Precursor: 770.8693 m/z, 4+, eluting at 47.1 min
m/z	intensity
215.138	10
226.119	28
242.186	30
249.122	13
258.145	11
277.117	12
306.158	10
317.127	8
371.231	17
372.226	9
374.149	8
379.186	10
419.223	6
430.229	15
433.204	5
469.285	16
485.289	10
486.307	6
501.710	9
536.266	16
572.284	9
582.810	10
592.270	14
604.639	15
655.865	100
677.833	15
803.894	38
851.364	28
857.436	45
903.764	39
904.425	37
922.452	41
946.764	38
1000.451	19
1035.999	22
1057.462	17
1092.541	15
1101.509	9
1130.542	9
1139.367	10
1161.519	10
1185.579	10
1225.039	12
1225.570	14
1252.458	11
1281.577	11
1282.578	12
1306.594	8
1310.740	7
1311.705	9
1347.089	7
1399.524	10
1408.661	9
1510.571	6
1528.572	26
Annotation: y2 = 306.158, b3 = 317.127, b4 = 374.149, y6^2 = 379.186, y14^3 = 536.266, y14^2 = 803.894, b20-NH3^2 = 1000.451, b13 = 1306.594
Best candidate: GMQGPPGPRENQGPAPQGLM[Oxidation]IGHPPQEMR
Reliability: uncertain
Close rivals: none found
Precursor neutral mass: 3079.448 Da

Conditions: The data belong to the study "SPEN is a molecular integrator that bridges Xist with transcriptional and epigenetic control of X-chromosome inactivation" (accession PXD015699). Origin (species): Mus musculus. The sample: material: nuclear extract; extract: GFP-trap immunoprecipitate. Digestion enzyme: trypsin. MS/MS on Q Exactive HF-X, fragmentation by HCD.